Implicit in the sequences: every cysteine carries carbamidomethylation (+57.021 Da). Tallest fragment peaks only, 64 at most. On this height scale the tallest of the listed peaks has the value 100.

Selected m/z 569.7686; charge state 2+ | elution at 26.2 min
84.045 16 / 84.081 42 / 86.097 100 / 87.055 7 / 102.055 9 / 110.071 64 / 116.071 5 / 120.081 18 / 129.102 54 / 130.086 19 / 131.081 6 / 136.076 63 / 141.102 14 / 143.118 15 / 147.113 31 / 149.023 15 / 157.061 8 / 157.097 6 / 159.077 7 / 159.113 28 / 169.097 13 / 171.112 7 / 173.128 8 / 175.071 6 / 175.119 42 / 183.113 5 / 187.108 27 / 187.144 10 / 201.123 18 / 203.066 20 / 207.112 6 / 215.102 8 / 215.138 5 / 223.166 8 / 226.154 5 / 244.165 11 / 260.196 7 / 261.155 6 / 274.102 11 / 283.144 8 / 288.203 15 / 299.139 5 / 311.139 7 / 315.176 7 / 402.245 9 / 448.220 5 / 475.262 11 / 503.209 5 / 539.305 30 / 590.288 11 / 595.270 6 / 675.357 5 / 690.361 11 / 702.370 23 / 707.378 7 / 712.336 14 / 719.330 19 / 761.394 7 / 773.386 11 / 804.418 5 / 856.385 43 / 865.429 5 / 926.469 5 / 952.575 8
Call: SDAYYHNLR - 0.99
PTMs: none
Theoretical neutral mass: 1137.5203 Da
Cleavages seen: 7 of 8
Protein: Putative zyxin/trip6 (G4VQS1)
Protein's organism: Schistosoma mansoni
Order taken from the database: S1-D2
Interpreted peaks:
* 175.119 = y1
* 288.203 = y2
* 402.245 = y3
* 539.305 = y4
* 702.370 = y5
* 865.429 = y6
* 203.066 = b2
* 274.102 = b3
* 175.071 = a2
* 86.097 = immonium L/I
* 87.055 = immonium N
* 110.071 = immonium H
* 136.076 = immonium Y

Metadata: The sample analysed here came from Schistosoma mansoni. Sample details: material: male head; time: adult, 45 days after mouse infection; sex: male. Peptides were produced with trypsin as the protease.